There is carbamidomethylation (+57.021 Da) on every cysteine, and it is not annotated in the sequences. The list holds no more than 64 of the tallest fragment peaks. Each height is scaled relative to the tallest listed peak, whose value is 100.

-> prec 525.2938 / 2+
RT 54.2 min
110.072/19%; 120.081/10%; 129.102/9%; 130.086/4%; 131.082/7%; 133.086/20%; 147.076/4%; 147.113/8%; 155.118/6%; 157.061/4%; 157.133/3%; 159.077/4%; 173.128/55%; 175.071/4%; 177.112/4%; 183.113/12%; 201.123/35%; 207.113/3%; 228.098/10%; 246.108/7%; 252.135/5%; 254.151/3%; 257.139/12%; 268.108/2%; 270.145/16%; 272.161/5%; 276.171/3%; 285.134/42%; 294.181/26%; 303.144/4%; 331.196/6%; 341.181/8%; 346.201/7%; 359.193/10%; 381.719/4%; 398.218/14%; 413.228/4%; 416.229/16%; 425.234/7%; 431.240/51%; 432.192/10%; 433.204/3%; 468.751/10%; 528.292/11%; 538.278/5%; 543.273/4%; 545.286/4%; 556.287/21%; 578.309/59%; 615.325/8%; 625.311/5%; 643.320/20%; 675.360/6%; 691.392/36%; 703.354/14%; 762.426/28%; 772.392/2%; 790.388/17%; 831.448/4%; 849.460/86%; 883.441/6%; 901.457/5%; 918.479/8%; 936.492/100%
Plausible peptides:
#1 ISSAIFHFK: firm, 99%
Mods: none
Calculated monoisotopic mass: 1048.5706 Da
Error: +2.4 ppm
Share of listed intensity explained: 80%
Species: Homo sapiens
Neutral mass: 1048.573 Da
Residues the ladder does not order: none
Peak annotations: 110.072 = immonium H, 120.081 = immonium F, 129.102 = y1-H2O, 130.086 = y1-NH3, 131.082 = internal-SA-CO, 147.076 = internal-SS-CO, 147.113 = y1, 157.061 = internal-SS-H2O, 159.077 = internal-SA, 173.128 = a2, 175.071 = internal-SS, 183.113 = b2-H2O, 201.123 = b2, 228.098 = internal-SSA-H2O, 246.108 = internal-SSA, 254.151 = internal-SAI-H2O, 257.139 = internal-FH-CO, 270.145 = b3-H2O, 272.161 = internal-SAI, 276.171 = y2-H2O, 285.134 = internal-FH, 294.181 = y2, 331.196 = a4, 341.181 = b4-H2O, 346.201 = y5++, 359.193 = b4, 381.719 = y6++, 398.218 = internal-IFH, 413.228 = y3-H2O, 416.229 = y7-H2O++, 425.234 = y7++, 431.240 = y3, 468.751 = y8++, 545.286 = internal-IFHF, 578.309 = y4, 691.392 = y5, 762.426 = y6, 831.448 = y7-H2O, 849.460 = y7, 918.479 = y8-H2O, 936.492 = y8

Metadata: This one is from Homo sapiens. The fragmentation method was HCD.